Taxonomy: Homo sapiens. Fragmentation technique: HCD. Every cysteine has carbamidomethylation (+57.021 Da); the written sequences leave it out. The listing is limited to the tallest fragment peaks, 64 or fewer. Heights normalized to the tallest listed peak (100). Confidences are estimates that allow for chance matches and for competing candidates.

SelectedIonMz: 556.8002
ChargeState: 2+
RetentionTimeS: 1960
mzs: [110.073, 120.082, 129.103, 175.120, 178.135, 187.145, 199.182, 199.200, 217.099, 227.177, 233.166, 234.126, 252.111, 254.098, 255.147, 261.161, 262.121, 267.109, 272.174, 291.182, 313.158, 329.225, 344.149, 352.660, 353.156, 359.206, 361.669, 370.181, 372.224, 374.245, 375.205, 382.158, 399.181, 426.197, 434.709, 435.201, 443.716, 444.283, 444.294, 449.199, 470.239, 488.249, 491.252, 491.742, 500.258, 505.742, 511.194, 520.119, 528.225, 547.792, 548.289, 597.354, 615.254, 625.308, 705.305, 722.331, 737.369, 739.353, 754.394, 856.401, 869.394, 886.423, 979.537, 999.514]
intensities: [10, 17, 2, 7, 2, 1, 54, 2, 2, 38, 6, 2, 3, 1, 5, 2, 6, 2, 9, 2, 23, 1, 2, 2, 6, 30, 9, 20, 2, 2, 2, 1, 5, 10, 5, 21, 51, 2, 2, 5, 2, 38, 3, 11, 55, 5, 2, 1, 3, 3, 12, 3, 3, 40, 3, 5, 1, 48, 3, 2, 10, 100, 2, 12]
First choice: ILFNHESPR
How sure: firm
Mods: none | Chemical formula: C50H77N15O14 | Calculated mass: 1111.5774 Da | Explained intensity: 91% | Stretches of unproven order: none
Peaks accounted for: immonium H at 110.073, immonium F at 120.082, y1 at 175.120, a2 at 199.182, b2 at 227.177, LF-CO internal at 233.166, FN-CO internal at 234.126, NH internal at 252.111, y2-NH3 at 255.147, LF internal at 261.161, FN internal at 262.121, HE internal at 267.109, y2 at 272.174, y5^2 at 313.158, y3 at 359.206, y6-NH3^2 at 361.669, y6^2 at 370.181, b3 at 374.245, LFN internal at 375.205, FNH internal at 399.181, y7-H2O^2 at 434.709, y7-NH3^2 at 435.201, y7^2 at 443.716, y4-H2O at 470.239, y4 at 488.249, y8-H2O^2 at 491.252, y8-NH3^2 at 491.742, y8^2 at 500.258, FNHE internal at 528.225, prec-H2O^2 at 547.792, prec-NH3^2 at 548.289, y5 at 625.308, y6-NH3 at 722.331, b6-NH3 at 737.369, y6 at 739.353, b6 at 754.394, y7-NH3 at 869.394, y7 at 886.423, y8 at 999.514